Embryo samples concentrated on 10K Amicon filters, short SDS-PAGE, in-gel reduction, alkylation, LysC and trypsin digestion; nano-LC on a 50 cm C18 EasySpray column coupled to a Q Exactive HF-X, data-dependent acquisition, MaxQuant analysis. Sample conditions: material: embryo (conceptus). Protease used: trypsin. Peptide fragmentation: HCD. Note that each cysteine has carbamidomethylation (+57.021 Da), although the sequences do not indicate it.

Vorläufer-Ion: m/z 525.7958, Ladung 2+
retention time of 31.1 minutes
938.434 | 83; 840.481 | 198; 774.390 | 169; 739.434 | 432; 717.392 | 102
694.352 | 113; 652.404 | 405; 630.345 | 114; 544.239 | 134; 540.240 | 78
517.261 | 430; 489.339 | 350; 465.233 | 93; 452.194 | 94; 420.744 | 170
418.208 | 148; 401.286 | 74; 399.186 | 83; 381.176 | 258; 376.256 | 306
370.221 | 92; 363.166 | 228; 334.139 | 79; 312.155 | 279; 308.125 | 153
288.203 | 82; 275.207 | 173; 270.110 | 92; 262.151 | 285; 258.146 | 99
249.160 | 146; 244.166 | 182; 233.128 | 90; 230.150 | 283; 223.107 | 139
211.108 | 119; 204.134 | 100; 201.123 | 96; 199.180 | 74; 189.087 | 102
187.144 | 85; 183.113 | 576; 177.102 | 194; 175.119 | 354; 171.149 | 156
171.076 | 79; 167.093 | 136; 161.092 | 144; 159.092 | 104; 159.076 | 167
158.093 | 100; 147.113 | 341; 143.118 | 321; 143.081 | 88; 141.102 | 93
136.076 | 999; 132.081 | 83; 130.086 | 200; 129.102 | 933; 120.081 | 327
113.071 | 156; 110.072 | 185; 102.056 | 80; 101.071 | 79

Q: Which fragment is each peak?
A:
y1	147.113
y2	275.207
y3	376.256
y4	489.339
y5	652.404
y6	739.434
y6 2+	370.221
y7	840.481
y7 2+	420.744
b2	211.108
b3	312.155
b4	399.186
y1-H2O	129.102
y1-NH3	130.086
b4-H2O	381.176
b5-H2O	544.239
a2	183.113
internal-TS-CO	161.092
internal-TS-H2O	171.076
internal-TS	189.087
internal-VT	201.123
internal-TK	230.150
internal-TSYL	465.233
immonium Q	101.071
immonium Y	136.076

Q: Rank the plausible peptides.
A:
#1 (pyro)-QVTSYLTKK (99%)

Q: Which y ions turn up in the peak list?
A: y1, y2, y3, y4, y5, y6 and y7.

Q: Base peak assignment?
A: m/z 136.076, ion immonium Y, the immonium ion of tyrosine.